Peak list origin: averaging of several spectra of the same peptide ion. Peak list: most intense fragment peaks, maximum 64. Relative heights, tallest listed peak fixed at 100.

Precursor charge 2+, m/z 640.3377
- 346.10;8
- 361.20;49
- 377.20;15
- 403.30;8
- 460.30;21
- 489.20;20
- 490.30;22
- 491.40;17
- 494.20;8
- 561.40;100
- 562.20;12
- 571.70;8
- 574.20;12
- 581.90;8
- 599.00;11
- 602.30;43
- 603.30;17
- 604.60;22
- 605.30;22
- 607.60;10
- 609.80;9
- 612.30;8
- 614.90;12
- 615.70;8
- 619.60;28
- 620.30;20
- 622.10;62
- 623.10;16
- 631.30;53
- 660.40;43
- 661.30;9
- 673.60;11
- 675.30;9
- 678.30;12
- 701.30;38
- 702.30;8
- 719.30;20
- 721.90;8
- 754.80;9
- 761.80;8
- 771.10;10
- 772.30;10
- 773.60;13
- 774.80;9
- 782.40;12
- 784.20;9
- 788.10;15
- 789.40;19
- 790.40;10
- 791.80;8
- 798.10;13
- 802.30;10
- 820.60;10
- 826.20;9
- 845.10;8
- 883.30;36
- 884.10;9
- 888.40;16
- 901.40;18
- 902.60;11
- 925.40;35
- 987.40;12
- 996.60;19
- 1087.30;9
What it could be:
  EYVDLVTVWR	near certain, 99%
Modified residues: none; Molecular formula: C60H90N14O17; Theoretical neutral mass: 1278.6608 Da; Intensity explained: 43%; Protein match: E3 ubiquitin-protein ligase pub1 (pub1, Q92462); Protein positions: 600-609
Fragment matches: y4 (561.40); precursor-H2O++ (631.30); y2 (361.20); y5 (660.40); b5-H2O (602.30); b6-H2O (701.30); y3 (460.30); b4-H2O (489.20); b6 (719.30); b5 (620.30); b8-H2O (901.40); b5-H2O iso1 (603.30); y7 (888.40); y6 (773.60); b8-H2O iso1 (902.60); y5 iso1 (661.30); b6-H2O iso1 (702.30)

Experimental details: organism=Schizosaccharomyces pombe. MS2 fragmentation method: CID. The fragment scans are low resolution (about ±0.5 m/z).